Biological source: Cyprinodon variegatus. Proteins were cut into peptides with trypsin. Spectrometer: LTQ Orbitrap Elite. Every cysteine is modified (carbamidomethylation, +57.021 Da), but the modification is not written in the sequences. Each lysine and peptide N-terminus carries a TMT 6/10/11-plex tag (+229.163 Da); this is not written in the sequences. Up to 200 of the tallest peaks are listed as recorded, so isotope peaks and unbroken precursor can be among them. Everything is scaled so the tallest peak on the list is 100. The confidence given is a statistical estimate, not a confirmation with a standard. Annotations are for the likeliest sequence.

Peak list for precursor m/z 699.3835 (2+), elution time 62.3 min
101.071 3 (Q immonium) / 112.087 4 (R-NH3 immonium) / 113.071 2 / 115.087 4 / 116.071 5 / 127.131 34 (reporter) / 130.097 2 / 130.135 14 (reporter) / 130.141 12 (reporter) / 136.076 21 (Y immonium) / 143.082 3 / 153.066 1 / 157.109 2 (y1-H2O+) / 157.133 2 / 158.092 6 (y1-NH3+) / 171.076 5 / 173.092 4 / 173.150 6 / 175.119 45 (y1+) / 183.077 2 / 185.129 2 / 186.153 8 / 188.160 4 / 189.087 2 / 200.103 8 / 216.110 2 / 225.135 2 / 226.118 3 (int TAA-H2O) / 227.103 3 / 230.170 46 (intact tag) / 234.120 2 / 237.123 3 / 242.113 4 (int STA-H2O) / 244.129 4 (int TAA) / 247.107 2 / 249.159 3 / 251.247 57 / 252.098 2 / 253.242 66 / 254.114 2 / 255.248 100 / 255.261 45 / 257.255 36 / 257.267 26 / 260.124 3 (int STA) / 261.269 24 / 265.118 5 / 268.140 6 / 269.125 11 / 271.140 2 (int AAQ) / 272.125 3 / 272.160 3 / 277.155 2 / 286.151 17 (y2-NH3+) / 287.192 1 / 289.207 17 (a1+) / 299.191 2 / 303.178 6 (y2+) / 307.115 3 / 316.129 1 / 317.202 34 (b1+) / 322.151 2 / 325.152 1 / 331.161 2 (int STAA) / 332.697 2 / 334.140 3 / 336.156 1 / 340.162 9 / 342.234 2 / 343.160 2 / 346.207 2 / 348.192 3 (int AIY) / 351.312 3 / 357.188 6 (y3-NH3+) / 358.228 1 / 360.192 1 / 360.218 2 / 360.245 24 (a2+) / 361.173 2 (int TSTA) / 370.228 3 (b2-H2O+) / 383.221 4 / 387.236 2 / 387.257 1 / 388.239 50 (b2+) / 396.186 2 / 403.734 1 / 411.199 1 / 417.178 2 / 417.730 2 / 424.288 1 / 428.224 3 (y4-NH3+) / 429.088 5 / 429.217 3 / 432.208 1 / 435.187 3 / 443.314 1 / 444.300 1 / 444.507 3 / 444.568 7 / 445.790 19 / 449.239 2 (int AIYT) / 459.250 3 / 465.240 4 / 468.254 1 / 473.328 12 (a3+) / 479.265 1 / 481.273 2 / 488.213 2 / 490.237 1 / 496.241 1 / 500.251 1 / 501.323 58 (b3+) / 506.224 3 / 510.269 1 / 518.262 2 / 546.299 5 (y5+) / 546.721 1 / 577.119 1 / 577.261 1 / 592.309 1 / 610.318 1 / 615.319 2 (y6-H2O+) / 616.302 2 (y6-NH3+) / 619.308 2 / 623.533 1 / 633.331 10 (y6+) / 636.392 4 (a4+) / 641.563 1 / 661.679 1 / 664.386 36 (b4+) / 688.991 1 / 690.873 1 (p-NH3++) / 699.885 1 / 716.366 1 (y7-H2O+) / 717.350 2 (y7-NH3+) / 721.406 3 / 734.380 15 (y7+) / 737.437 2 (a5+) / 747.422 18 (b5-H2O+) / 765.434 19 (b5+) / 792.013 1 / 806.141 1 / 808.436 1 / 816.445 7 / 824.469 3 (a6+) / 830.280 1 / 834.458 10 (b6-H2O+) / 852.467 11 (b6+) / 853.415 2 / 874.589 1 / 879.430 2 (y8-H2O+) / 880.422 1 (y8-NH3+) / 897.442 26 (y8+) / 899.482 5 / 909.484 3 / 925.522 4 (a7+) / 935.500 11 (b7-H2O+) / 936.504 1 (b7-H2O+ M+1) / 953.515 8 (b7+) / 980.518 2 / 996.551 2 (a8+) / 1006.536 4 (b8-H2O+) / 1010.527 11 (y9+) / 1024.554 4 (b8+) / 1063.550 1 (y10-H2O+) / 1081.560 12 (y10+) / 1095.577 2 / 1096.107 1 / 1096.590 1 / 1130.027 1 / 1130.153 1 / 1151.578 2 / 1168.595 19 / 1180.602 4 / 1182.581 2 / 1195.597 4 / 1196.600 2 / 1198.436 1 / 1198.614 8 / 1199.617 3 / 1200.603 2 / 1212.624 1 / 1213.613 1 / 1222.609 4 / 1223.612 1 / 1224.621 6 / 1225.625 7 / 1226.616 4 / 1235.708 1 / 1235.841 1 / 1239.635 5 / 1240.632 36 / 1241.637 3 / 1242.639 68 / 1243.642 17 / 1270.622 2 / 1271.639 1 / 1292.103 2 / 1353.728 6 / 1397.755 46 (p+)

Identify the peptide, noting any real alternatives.
- SAIYTSTAAQR: 99%